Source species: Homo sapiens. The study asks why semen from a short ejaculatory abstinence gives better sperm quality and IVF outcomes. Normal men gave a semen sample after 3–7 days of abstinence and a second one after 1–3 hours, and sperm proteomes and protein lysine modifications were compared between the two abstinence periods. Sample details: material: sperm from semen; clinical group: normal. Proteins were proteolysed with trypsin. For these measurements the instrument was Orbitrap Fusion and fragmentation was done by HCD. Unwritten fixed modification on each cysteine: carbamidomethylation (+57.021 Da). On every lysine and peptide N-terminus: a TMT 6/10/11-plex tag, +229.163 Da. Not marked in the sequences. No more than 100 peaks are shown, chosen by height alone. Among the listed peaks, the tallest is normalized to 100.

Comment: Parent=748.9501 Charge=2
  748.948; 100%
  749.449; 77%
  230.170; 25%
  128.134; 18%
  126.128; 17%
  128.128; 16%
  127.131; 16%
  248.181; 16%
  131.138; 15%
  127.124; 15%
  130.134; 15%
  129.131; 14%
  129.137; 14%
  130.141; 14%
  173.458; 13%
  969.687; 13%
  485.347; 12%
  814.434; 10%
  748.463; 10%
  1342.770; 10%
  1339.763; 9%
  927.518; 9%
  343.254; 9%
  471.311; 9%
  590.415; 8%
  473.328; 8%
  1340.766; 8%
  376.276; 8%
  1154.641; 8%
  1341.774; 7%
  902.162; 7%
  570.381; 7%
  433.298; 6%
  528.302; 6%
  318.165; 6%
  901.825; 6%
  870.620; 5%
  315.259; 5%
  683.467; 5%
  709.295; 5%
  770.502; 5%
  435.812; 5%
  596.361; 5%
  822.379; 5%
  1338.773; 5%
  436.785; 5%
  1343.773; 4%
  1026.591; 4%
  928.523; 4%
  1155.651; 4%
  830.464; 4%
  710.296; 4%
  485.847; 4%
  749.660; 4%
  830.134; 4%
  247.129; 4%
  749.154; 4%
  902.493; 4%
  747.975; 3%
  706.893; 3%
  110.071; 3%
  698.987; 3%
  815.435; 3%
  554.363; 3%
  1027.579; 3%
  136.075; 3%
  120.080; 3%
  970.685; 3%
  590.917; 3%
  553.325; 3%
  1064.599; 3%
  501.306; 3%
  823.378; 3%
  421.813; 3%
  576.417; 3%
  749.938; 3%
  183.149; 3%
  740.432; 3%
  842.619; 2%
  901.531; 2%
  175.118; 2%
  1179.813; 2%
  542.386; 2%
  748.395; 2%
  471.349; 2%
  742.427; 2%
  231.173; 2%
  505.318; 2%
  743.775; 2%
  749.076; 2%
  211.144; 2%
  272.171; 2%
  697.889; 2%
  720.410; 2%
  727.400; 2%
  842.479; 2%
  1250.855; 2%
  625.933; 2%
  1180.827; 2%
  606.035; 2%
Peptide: IQVLSMYGK
ID confidence: 99%
Modifications: only the fixed ones
Molecular formula: C63[13C]8H119N13[15N]2O17S
Error: +1.2 ppm
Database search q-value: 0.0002
Source protein: Mitochondrial ornithine transporter 2 (SLC25A2, Q9BXI2)
Fragment assignments: reporter (126.128), reporter (127.124), reporter (127.131), reporter (128.128), reporter (128.134), reporter (129.131), reporter (129.137), reporter (130.134), reporter (130.141), reporter (131.138), imm(Y) (136.075), intact tag (230.170), intact tag iso1 (231.173), a1 (315.259), b1 (343.254), y1 (376.276), y2 (433.298), b2 (471.311), a3 (542.386), b3 (570.381), y3 (596.361), b4 (683.467), y4 (727.400), p-NH3(2+) (740.432), p(2+) (748.948), p(2+) iso1 (749.449), b5 (770.502), y5 (814.434), y5 iso1 (815.435), b6 (901.531), y6 (927.518), y6 iso1 (928.523), y7 (1026.591), b7 (1064.599), y8 (1154.641), y8 iso1 (1155.651)